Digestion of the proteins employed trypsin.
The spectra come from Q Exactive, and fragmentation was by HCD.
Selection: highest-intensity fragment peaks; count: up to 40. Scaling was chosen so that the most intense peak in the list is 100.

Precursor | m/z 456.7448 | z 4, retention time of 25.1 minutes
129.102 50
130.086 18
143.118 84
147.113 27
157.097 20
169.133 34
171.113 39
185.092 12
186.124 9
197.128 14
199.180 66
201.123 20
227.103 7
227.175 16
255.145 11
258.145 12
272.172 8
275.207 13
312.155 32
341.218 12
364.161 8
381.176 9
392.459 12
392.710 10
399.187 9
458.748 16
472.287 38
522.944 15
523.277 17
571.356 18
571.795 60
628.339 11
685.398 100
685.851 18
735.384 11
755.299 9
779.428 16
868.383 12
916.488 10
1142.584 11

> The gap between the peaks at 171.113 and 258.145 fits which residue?
The separation is 87.032, consistent with serine (S) at residue mass 87.032.

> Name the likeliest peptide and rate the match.
GLSPVDLPEHFDEIKK
Confidence: 0.99
Other candidates: nothing close

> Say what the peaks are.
{"y1-H2O": 129.102, "y1-NH3": 130.086, "a2": 143.118, "y1": 147.113, "internal-SP-CO": 157.097, "internal-PV-CO": 169.133, "b2": 171.113, "internal-SP": 185.092, "internal-PV": 197.128, "internal-LS": 201.123, "internal-PE": 227.103, "b3": 258.145, "y2": 275.207, "internal-PVD": 312.155, "internal-PEH": 364.161, "y13^4": 392.459, "y13^4 iso1": 392.710, "internal-SPVD": 399.187, "y7^2": 458.748, "y13^3": 522.944, "y13^3 iso1": 523.277, "y9^2": 571.795, "y10^2": 628.339, "y11^2": 685.851, "y12^2": 735.384, "internal-PEHFDE": 755.299, "b8": 779.428, "y7": 916.488, "y9": 1142.584}
Likely interfering peptide: LINVSLPR (2+, m/z 456.29): b2 227.175, y2 272.172, b3 341.218, y4 472.287, y5 571.356, y6 685.398